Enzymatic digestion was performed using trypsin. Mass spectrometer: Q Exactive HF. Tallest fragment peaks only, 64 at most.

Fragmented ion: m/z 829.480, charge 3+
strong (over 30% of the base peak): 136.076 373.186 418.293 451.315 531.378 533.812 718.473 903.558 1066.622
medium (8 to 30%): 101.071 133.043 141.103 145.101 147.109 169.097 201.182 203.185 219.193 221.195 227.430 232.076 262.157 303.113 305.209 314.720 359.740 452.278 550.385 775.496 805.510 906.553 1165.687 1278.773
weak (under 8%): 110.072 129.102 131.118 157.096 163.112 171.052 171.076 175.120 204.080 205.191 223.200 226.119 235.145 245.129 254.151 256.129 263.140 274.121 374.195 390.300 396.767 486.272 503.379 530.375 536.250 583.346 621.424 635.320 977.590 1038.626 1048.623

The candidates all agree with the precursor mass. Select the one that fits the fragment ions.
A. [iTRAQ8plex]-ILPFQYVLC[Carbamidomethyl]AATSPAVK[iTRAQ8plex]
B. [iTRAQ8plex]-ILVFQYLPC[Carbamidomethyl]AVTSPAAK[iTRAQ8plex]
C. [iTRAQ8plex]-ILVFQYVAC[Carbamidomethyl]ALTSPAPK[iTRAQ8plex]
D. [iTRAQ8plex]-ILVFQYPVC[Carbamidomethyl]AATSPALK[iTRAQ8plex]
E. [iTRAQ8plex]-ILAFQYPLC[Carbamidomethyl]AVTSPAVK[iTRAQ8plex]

A; [iTRAQ8plex]-ILPFQYVLC[Carbamidomethyl]AATSPAVK[iTRAQ8plex]. How many b and y ions does each candidate match? 16 for A, 6 for B, 3 for C, 4 for D and 9 for E.

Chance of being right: 99%
Ions assigned:
- 531.378: b2
- 136.076: immonium Y
- 903.558: b5
- 418.293: b1
- 718.473: y4
- 1066.622: b6
- 451.315: y1
- 373.186: int(PFQ)
- 550.385: y2
- 775.496: b4
- 1165.687: b7
- 133.043: immonium C(cam)
- 305.209: tag ion
- 805.510: y5
- 169.097: int(PA)
- 906.553: y6
- 1278.773: b8
- 101.071: immonium Q
- 232.076: int(C[Carbamidomethyl]A)
- 359.740: y4++
- 141.103: int(PA-CO)
- 303.113: int(C[Carbamidomethyl]AA)
- 204.080: int(C[Carbamidomethyl]A-CO)
- 1038.626: a6
- 503.379: a2
- 245.129: int(PF)
- 263.140: int(YV)
- 390.300: a1
- 977.590: y7
- 536.250: int(PFQY)
- 1048.623: y8
- 635.320: int(PFQYV)
- 621.424: y3
- 256.129: int(SPA)
- 486.272: int(LPFQ)
- 274.121: int(LC[Carbamidomethyl])
- 235.145: int(YV-CO)